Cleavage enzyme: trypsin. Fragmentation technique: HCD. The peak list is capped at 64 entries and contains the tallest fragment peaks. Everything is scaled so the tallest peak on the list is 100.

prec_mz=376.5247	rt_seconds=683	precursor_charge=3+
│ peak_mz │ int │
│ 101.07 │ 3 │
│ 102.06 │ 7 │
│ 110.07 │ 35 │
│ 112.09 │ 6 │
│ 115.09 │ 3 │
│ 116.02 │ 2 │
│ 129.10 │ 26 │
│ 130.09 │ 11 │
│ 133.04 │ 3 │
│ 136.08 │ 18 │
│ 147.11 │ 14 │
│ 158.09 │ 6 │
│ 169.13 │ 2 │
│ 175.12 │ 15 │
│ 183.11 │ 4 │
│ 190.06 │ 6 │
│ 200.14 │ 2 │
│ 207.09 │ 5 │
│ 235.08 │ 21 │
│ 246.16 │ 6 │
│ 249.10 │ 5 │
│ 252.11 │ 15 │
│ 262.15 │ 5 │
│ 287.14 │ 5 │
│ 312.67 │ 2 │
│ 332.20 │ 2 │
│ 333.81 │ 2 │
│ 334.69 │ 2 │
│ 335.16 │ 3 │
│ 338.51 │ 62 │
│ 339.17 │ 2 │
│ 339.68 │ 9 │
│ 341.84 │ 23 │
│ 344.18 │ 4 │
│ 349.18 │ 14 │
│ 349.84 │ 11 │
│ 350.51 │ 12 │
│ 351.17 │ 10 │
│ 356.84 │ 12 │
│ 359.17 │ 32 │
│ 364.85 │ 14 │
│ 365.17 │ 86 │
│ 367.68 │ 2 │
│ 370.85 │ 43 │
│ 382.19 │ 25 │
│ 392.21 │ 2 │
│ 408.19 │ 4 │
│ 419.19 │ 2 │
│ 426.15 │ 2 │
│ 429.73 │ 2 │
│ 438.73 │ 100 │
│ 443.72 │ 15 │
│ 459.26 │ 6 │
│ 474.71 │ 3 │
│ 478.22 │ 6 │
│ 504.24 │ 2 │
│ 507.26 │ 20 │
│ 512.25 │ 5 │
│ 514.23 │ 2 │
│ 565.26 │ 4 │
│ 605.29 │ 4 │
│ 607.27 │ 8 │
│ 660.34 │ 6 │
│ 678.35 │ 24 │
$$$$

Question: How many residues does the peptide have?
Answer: It contains 9 residues.

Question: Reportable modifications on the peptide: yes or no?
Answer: Nope.

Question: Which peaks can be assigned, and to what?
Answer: y1+ (175.12), y2+ (262.15), y3+ (349.18), y4+ (478.22), y5+ (607.27), y6++ (382.19), y7++ (438.73), y8++ (507.26), y8+++ (338.51), b2+ (252.11), y1-NH3+ (158.09), y7-H2O++ (429.73), b2-NH3+ (235.08), p-NH3+++ (370.85), Imm-E (102.06), Imm-H (110.07), Imm-R-NH3 (112.09)

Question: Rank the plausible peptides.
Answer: NHLREESSR 99%